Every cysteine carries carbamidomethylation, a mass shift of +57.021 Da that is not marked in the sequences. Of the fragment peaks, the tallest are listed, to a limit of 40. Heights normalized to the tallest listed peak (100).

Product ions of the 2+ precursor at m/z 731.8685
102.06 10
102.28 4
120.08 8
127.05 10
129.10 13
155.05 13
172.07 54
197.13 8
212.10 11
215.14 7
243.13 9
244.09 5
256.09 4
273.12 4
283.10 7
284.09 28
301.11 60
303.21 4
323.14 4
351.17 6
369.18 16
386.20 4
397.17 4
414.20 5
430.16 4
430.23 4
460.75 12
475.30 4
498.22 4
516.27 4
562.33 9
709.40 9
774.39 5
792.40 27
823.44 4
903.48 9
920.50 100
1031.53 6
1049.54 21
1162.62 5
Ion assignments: y2 (303.21) | y4 (475.30) | y5 (562.33) | y6 (709.40) | y7 (823.44) | y8 (920.50) | y8++ (460.75) | y9 (1049.54) | y10 (1162.62) | b2 (172.07) | b3 (301.11) | b4 (414.20) | y1-H2O (129.10) | y8-NH3 (903.48) | y9-H2O (1031.53) | y9-H2O++ (516.27) | b2-NH3 (155.05) | b3-H2O (283.10) | b3-NH3 (284.09) | b4-NH3 (397.17) | a3 (273.12) | a4 (386.20) | int. PN (212.10) | int. EI-CO (215.14) | int. EI (243.13) | int. NE (244.09) | immonium E (102.06) | immonium F (120.08)
Possible peptides:
1. GNEIEPNFSATRK (prob. 99%)
Calculated mass: 1461.7212 Da; Share of listed intensity explained: 82%; Cleavages seen: 9 of 12; Organism: Mus musculus; Precursor neutral mass: 1461.722 Da

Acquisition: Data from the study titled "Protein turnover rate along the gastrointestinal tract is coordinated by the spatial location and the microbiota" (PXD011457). Organism: Mus musculus. Experimental condition: fraction: SAX fraction pH 11. The proteins underwent trypsin digestion. For these spectra the fragmentation method was HCD.